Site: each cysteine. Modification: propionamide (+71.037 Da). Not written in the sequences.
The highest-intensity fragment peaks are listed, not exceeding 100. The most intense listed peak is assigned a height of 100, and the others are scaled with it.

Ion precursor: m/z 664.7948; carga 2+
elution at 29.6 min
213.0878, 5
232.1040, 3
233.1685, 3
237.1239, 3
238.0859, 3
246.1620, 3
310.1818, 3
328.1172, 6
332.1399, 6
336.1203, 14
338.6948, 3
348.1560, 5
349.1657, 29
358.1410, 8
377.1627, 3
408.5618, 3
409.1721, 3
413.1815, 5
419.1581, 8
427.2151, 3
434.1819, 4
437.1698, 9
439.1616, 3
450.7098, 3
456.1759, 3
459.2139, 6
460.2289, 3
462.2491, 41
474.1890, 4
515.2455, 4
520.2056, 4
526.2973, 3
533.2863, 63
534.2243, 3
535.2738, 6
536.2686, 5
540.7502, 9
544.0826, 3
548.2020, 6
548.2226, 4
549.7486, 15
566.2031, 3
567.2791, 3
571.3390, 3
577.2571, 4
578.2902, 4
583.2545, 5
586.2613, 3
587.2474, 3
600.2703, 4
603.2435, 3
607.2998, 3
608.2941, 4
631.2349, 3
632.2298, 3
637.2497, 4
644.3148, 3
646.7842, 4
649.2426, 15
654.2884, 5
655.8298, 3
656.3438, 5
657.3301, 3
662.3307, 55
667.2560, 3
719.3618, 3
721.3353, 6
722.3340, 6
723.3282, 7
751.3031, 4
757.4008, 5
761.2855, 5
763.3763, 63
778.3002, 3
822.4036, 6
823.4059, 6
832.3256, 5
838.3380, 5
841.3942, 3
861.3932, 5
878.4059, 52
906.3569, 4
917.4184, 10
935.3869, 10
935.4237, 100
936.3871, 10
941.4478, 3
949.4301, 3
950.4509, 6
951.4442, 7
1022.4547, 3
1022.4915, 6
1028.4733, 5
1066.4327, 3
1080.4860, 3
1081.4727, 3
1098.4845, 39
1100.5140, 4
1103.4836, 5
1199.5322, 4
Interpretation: ETYGDTEAICR
Confidence in the match: confident, 99%
Calculated monoisotopic mass: 1327.5714 Da | Explained intensity: 63% | Bond coverage: 9 of 10 | Protein: Plasma membrane calcium-transporting ATPase 2 (ATP2B2, Q01814) | Organism: Homo sapiens | Measured neutral mass: 1327.575 Da | Residues the ladder does not order: C10-R11
Peak labels:
349.1657 → y2+
462.2491 → y3+
533.2863 → y4+
662.3307 → y5+
763.3763 → y6+
878.4059 → y7+
935.4237 → y8+
1098.4845 → y9+
549.7486 → y9++
1199.5322 → y10+
600.2703 → y10++
566.2031 → b5+
667.2560 → b6+
332.1399 → y2-NH3+
644.3148 → y5-H2O+
917.4184 → y8-H2O+
459.2139 → y8-H2O++
1080.4860 → y9-H2O+
1081.4727 → y9-NH3+
213.0878 → b2-H2O+
548.2020 → b5-H2O+
649.2426 → b6-H2O+
336.1203 → int YGD
437.1698 → int TYGD

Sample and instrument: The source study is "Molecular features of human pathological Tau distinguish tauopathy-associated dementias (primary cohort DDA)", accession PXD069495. Organism: Homo sapiens. Experimental condition: material: cerebral cortex; clinical group: chronic traumatic encephalopathy; extract: sarkosyl-insoluble fraction. Proteolysis was carried out with trypsin. Measurements were performed with timsTOF Pro as the instrument.